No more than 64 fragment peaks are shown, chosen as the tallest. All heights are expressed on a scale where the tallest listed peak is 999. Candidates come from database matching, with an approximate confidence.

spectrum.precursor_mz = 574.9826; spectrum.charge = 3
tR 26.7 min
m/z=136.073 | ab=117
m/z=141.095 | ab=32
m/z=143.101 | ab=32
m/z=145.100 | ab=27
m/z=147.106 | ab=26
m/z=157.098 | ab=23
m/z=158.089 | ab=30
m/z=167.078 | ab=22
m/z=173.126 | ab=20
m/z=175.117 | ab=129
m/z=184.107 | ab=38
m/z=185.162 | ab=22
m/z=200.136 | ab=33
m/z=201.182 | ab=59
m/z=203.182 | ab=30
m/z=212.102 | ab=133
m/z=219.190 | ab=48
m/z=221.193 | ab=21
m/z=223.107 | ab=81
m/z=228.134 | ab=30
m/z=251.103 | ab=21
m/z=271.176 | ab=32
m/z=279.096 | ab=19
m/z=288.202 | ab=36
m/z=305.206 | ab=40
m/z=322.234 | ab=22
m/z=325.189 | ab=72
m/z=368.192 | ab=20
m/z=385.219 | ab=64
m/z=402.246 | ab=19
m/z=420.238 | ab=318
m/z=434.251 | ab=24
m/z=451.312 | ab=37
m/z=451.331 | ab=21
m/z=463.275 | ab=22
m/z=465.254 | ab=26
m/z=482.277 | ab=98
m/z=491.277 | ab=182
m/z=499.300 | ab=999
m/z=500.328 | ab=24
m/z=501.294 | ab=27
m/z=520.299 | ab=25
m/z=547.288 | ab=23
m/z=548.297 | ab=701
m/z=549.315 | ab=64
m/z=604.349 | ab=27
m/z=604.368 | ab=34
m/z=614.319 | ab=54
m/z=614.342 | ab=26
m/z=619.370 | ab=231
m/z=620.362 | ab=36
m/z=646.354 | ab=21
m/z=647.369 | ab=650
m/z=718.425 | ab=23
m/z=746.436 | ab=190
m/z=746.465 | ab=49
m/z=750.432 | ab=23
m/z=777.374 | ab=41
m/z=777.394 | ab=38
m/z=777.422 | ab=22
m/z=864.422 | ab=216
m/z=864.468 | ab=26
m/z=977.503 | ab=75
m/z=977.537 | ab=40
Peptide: (+304.21)-DAGVVLSYDPNLR (99%)
Modified residues: an iTRAQ 8-plex tag on the N-terminus | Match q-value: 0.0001 | Neutral mass: 1721.926 Da
Assigned peaks:
m/z=136.073 | ab=117 | ion=immonium Y
m/z=141.095 | ab=32 | ion=unassigned
m/z=143.101 | ab=32 | ion=unassigned
m/z=145.100 | ab=27 | ion=unassigned
m/z=147.106 | ab=26 | ion=unassigned
m/z=157.098 | ab=23 | ion=int. GV
m/z=158.089 | ab=30 | ion=unassigned
m/z=167.078 | ab=22 | ion=unassigned
m/z=173.126 | ab=20 | ion=unassigned
m/z=175.117 | ab=129 | ion=y1
m/z=184.107 | ab=38 | ion=int. PN-CO
m/z=185.162 | ab=22 | ion=unassigned
m/z=200.136 | ab=33 | ion=unassigned
m/z=201.182 | ab=59 | ion=unassigned
m/z=203.182 | ab=30 | ion=unassigned
m/z=212.102 | ab=133 | ion=int. PN
m/z=219.190 | ab=48 | ion=unassigned
m/z=221.193 | ab=21 | ion=unassigned
m/z=223.107 | ab=81 | ion=int. SY-CO
m/z=228.134 | ab=30 | ion=int. NL
m/z=251.103 | ab=21 | ion=int. SY
m/z=271.176 | ab=32 | ion=y2-NH3
m/z=279.096 | ab=19 | ion=int. YD
m/z=288.202 | ab=36 | ion=y2
m/z=305.206 | ab=40 | ion=unassigned
m/z=322.234 | ab=22 | ion=unassigned
m/z=325.189 | ab=72 | ion=int. PNL
m/z=368.192 | ab=20 | ion=unassigned
m/z=385.219 | ab=64 | ion=y3-NH3
m/z=402.246 | ab=19 | ion=y3
m/z=420.238 | ab=318 | ion=b1
m/z=434.251 | ab=24 | ion=unassigned
m/z=451.312 | ab=37 | ion=unassigned
m/z=451.331 | ab=21 | ion=unassigned
m/z=463.275 | ab=22 | ion=a2
m/z=465.254 | ab=26 | ion=unassigned
m/z=482.277 | ab=98 | ion=y4-NH3
m/z=491.277 | ab=182 | ion=b2
m/z=499.300 | ab=999 | ion=y4
m/z=500.328 | ab=24 | ion=unassigned
m/z=501.294 | ab=27 | ion=unassigned
m/z=520.299 | ab=25 | ion=a3
m/z=547.288 | ab=23 | ion=unassigned
m/z=548.297 | ab=701 | ion=b3
m/z=549.315 | ab=64 | ion=unassigned
m/z=604.349 | ab=27 | ion=unassigned
m/z=604.368 | ab=34 | ion=unassigned
m/z=614.319 | ab=54 | ion=y5
m/z=614.342 | ab=26 | ion=unassigned
m/z=619.370 | ab=231 | ion=a4
m/z=620.362 | ab=36 | ion=unassigned
m/z=646.354 | ab=21 | ion=unassigned
m/z=647.369 | ab=650 | ion=b4
m/z=718.425 | ab=23 | ion=unassigned
m/z=746.436 | ab=190 | ion=b5
m/z=746.465 | ab=49 | ion=unassigned
m/z=750.432 | ab=23 | ion=unassigned
m/z=777.374 | ab=41 | ion=unassigned
m/z=777.394 | ab=38 | ion=y6
m/z=777.422 | ab=22 | ion=unassigned
m/z=864.422 | ab=216 | ion=y7
m/z=864.468 | ab=26 | ion=unassigned
m/z=977.503 | ab=75 | ion=y8
m/z=977.537 | ab=40 | ion=unassigned

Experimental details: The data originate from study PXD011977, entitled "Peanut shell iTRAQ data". Taxon: Arachis hypogaea. Sample conditions: run type: fraction series; material: shell; extract: high-pH reversed-phase peptide fraction; itraq channels: mixed treatment conditions. Enzymatic digestion was performed using trypsin. The instrument in this experiment was TripleTOF 5600.